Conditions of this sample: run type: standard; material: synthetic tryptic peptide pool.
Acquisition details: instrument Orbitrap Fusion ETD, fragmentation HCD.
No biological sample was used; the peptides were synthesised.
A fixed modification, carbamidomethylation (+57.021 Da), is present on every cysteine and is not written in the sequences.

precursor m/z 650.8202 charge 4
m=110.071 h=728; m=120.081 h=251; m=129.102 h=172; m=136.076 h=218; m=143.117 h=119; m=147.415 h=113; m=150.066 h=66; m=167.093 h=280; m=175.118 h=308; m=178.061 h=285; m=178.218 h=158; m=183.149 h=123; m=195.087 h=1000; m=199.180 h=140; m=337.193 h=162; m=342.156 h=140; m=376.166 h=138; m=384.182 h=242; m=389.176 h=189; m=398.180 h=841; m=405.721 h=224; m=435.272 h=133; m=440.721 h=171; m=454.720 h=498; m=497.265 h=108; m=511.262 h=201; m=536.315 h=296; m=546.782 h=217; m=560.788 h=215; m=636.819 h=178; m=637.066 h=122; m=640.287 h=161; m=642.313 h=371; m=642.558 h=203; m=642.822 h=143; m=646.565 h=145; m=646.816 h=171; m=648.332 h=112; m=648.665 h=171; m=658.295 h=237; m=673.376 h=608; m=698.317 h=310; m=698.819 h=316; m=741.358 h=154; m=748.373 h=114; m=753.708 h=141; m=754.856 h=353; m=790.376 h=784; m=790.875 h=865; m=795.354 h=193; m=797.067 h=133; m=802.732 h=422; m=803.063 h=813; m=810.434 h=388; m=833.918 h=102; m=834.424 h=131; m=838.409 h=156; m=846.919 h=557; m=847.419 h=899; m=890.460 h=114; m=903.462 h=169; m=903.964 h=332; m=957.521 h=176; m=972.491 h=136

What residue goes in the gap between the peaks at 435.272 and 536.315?
The gap amounts to 101.043; the matching residue is threonine (T) at residue mass 101.048.

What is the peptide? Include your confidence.
GHFNTTHLLALCDYFHHTFIR (0.99)

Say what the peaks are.
m/z 110.071: immonium H
m/z 120.081: immonium F
m/z 136.076: immonium Y
m/z 167.093: a2
m/z 175.118: y1
m/z 195.087: b2
m/z 337.193: y5(2+)
m/z 342.156: b3
m/z 389.176: b7-H2O(2+)
m/z 398.180: b7(2+)
m/z 405.721: y6(2+)
m/z 435.272: y3
m/z 454.720: b8(2+)
m/z 511.262: b9(2+)
m/z 536.315: y4
m/z 546.782: b10(2+)
m/z 560.788: y8(2+)
m/z 640.287: b6-H2O
m/z 646.565: precursor-NH3(4+)
m/z 646.816: precursor-NH3(4+) isotope
m/z 648.332: y15(3+)
m/z 648.665: y15(3+) isotope
m/z 658.295: b6
m/z 673.376: y5
m/z 698.317: y10(2+)
m/z 698.819: y10(2+) isotope
m/z 753.708: y18(3+)
m/z 754.856: y11(2+)
m/z 790.376: y12(2+)
m/z 790.875: y12(2+) isotope
m/z 795.354: b7
m/z 802.732: y19(3+)
m/z 803.063: y19(3+) isotope
m/z 810.434: y6
m/z 838.409: y13-NH3(2+)
m/z 846.919: y13(2+)
m/z 847.419: y13(2+) isotope
m/z 903.462: y14(2+)
m/z 903.964: y14(2+) isotope

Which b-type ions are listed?
b2, b3, b6, b7, b8, b9 and b10.